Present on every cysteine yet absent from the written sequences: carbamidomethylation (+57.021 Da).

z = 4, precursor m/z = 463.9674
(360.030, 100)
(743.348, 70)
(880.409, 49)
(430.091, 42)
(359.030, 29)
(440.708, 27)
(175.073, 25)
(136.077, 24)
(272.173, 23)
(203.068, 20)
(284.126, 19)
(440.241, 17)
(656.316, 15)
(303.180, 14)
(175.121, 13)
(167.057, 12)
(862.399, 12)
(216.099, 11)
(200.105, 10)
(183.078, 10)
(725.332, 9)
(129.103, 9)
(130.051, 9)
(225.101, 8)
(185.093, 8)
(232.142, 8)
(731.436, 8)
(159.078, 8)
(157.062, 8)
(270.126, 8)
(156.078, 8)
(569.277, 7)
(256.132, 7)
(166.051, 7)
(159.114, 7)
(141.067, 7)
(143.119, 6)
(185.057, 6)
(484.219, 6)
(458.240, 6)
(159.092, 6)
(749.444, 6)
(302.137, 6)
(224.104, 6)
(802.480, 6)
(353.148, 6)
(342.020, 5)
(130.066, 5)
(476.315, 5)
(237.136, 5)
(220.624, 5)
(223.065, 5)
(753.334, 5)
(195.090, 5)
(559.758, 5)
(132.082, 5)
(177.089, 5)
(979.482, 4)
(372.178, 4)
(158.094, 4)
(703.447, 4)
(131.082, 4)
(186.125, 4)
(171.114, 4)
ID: DSVAQGTTNVHSSEHAGR
Confidence: high, 99%
Modifications: none
Elemental formula: C73H117N27O30
Calculated monoisotopic mass: 1851.8460 Da
Mass error: -2.9 ppm
Matched intensity: 48%
Cleavages seen: 10 of 17
Order not shown by the fragments: D1-S2, A4-N9, S13-E14
Identified fragments:
131.08  internal GT-CO
141.07  internal GT-H2O
143.12  internal VA-CO
158.09  y1-NH3
159.08  internal GT
171.11  internal VA
175.07  a2
175.12  y1
185.06  b2-H2O
200.11  internal AQ
203.07  b2
216.10  internal TN
220.62  y4++
225.10  internal HS
232.14  y2
237.14  internal VH
284.13  b3-H2O
302.14  b3
303.18  y3
372.18  y7++
440.24  y4
440.71  y8++
656.32  y6
725.33  y7-H2O
743.35  y7
862.40  y8-H2O
880.41  y8
979.48  y9

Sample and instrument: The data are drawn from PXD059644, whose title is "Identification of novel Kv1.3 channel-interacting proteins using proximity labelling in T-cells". The sample under study is from Homo sapiens. Sample details: strain: Jurkat clone E6-1; material: cells; medium: RPMI-1640 with 10% FBS. Cleaved with trypsin. Run on Q Exactive. The peak lists were processed by MaxQuant, which moves fragments of known charge to their 1+ m/z.